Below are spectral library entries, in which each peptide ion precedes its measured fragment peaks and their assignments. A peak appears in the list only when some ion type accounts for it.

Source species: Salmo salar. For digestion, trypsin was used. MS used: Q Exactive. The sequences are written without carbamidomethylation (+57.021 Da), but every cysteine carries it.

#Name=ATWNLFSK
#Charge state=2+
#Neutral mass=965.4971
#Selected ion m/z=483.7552
"M/Z","int","annotation"
"159.092","100","immonium W"
"173.092","24","b2"
"234.145","53","y2"
"260.140","22","internal TW-CO"
"288.135","15","internal TW"
"301.129","48","internal WN"
"363.204","6","y3-H2O"
"375.203","15","internal NLF"
"381.214","66","y3"
"389.202","15","y6-NH3^2"
"414.215","26","internal WNL"
"494.296","31","y4"
"591.315","13","y5-NH3"
"608.340","79","y5"
"794.420","54","y6"
END
Reliability: 0.99